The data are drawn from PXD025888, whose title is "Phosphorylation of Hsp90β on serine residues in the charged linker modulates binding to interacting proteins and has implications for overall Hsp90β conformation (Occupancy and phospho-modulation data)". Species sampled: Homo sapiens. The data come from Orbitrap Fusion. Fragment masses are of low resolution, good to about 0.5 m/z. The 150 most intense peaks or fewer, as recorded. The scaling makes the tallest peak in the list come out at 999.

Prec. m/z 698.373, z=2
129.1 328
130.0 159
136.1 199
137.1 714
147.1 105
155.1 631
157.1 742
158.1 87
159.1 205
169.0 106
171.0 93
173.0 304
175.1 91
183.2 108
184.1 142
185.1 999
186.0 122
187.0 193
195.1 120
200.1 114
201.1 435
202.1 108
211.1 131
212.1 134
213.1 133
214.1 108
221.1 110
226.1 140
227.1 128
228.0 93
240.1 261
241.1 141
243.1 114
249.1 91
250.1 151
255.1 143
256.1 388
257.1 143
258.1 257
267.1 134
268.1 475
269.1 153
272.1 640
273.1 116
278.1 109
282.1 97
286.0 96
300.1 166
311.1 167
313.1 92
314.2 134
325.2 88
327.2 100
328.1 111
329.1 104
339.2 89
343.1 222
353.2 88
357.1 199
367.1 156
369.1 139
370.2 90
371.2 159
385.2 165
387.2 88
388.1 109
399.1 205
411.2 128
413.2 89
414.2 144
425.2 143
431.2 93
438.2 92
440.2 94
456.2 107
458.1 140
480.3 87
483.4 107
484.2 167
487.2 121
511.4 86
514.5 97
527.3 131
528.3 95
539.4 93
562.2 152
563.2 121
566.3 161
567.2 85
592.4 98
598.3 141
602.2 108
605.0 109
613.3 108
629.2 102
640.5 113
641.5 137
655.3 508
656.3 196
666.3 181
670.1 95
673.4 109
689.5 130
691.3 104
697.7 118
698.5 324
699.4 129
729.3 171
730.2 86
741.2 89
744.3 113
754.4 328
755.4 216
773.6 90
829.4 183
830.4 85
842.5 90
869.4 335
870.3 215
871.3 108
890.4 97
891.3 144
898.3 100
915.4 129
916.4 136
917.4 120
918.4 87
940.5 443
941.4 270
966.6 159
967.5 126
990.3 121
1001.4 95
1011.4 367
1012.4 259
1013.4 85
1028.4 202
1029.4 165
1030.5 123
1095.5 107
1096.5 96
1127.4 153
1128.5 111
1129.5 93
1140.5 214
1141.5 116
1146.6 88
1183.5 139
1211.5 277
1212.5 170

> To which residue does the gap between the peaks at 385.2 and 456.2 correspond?
The gap comes to 71.0. The residue that fits is alanine (A), residue mass 71.0.

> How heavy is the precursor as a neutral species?
That works out to 1394.731 Da: (m/z − 1.00728) × 2.

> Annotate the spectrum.
137.1 y1-H2O, 155.1 y1, 157.1 a2, 185.1 b2, 250.1 y2-H2O, 256.1 b3, 268.1 y2, 357.1 a4, 367.1 b4-H2O, 385.2 b4, 399.1 y3, 438.2 b5-H2O, 456.2 b5, 527.3 y4 or b6, 598.3 y5, 655.3 y6, 656.3 y6 iso1, 689.5 prec-H2O++, 741.2 b8, 754.4 y7, 869.4 y8, 870.3 y8 iso1, 940.5 y9, 941.4 y9 iso1, 1011.4 y10, 1012.4 y10 iso1, 1140.5 y11, 1141.5 y11 iso1, 1211.5 y12, 1212.5 y12 iso1

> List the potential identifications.
ALAEAADVGAQMIK(+8), probability 0.99

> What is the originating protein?
Speckle targeted PIP5K1A-regulated poly(A) polymerase (TUT1, Q9H6E5), residues 152 to 165.

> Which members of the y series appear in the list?
y1, y2, y3, y5, y6, y7, y8, y9, y10, y11 and y12.

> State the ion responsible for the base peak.
m/z 185.1 is assigned as b2, that is, the first 2 residues (AL), charge 1+.